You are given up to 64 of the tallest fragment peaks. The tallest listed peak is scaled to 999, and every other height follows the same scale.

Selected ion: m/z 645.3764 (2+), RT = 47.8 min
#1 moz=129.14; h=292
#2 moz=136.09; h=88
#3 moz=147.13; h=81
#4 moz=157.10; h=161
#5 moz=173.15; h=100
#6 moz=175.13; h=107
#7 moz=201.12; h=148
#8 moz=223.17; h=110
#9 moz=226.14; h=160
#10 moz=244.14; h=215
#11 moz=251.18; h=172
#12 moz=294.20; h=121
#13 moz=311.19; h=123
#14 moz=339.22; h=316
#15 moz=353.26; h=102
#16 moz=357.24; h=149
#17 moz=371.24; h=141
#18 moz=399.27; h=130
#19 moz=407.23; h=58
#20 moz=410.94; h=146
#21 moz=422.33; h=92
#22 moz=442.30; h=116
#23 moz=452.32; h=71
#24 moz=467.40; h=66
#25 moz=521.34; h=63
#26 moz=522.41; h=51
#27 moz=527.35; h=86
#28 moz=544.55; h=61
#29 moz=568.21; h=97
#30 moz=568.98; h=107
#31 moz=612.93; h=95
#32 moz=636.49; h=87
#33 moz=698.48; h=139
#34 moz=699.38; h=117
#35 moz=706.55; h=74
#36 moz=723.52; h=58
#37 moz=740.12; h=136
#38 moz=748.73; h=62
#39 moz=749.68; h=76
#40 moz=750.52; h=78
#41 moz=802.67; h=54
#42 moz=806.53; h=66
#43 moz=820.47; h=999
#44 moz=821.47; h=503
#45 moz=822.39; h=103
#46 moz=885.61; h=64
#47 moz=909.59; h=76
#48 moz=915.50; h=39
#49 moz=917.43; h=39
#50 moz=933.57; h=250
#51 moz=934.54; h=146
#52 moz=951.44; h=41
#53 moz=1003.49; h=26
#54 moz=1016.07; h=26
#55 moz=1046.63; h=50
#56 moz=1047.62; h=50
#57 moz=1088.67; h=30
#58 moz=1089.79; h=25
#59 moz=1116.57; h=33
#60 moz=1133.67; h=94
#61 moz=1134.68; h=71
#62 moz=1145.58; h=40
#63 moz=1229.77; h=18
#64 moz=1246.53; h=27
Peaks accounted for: y1 at 147.13, y2 at 294.20, y3 at 422.33, y4 at 521.34, y6 at 723.52, y7 at 820.47, y7^2 at 410.94, y8 at 933.57, y8^2 at 467.40, y9 at 1046.63, y10 at 1133.67, b2 at 157.10, b3 at 244.14, b4 at 357.24, y6-H2O^2 at 353.26, y8-H2O at 915.50, y10-NH3 at 1116.57, b3-H2O at 226.14, b4-H2O at 339.22, b5-H2O at 452.32, a5 at 442.30, a2 or y1-H2O at 129.14, y7 iso1 at 821.47, y8 iso1 at 934.54, y10 iso1 at 1134.68
Putative peptide: GVSLLPSDVKFK - 99%
PTMs: none | Explained intensity: 58% | Backbone bonds with an ion: 9 of 11 | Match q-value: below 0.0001 | Protein match: Putative helicase MOV-10 (Mov10, P23249) | Position in protein: 481-492 | Taxon: Mus musculus | Order taken from the database: G1-V2, S7-D8

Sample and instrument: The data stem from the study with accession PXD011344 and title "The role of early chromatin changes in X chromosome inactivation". Source organism: Mus musculus. The sample: strain: TX1072 female embryonic stem cell line or derived clone; material: embryonic stem cell nuclear extract; extract: anti-FLAG immunoprecipitation, on-bead digest. Protease for the digest: trypsin. Tandem mass spectra were obtained on Orbitrap Fusion by means of HCD fragmentation. Fragments were measured at unit resolution, so match them within 0.5 m/z.